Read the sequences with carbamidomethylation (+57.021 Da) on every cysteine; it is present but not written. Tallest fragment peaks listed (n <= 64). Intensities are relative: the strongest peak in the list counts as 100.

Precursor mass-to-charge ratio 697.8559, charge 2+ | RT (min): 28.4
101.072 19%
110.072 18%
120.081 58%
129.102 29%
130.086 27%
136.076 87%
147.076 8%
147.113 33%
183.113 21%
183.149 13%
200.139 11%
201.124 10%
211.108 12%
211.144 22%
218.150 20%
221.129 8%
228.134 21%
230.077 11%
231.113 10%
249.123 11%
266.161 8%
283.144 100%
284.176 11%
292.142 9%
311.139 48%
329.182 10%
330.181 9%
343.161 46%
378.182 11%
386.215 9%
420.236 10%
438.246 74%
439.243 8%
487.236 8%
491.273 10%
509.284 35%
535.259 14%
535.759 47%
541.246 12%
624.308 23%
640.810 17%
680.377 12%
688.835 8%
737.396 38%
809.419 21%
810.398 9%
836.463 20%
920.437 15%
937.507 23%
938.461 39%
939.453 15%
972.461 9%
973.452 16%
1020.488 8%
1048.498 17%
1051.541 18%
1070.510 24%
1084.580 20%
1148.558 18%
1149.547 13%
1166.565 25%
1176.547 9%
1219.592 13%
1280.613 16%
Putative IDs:
1. YFFTVIDAPGHK 99%
Precursor mass error: -4.1 ppm | From protein: Elongation factor 1-alpha (PF3D7_1357000, Q8I0P6) | Protein positions: 85-96 | Organism: Plasmodium falciparum | Precursor neutral mass: 1393.697 Da | Residues whose order the peaks leave open: Y1-F2, P9-H11
Interpreted peaks:
m/z 110.072: imm(H)
m/z 120.081: imm(F)
m/z 129.102: y(1)-H2O
m/z 130.086: y(1)-NH3
m/z 136.076: imm(Y)
m/z 147.113: y(1)
m/z 183.113: int(TV-H2O)
m/z 201.124: int(TV)
m/z 221.129: int(FT-CO)
m/z 231.113: int(FT-H2O)
m/z 249.123: int(FT)
m/z 266.161: y(2)-H2O
m/z 283.144: a(2)
m/z 292.142: int(PGH)
m/z 311.139: b(2)
m/z 420.236: y(4)-H2O
m/z 438.246: y(4)
m/z 509.284: y(5)
m/z 541.246: b(4)-H2O
m/z 624.308: y(6)
m/z 737.396: y(7)
m/z 836.463: y(8)
m/z 937.507: y(9)
m/z 939.453: b(8)-H2O
m/z 1084.580: y(10)

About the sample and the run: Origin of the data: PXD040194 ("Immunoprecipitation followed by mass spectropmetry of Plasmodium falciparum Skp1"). The sample was taken from Plasmodium falciparum 3D7. Enzyme: trypsin. The measurements used Q Exactive HF as the mass spectrometer and HCD for fragmentation.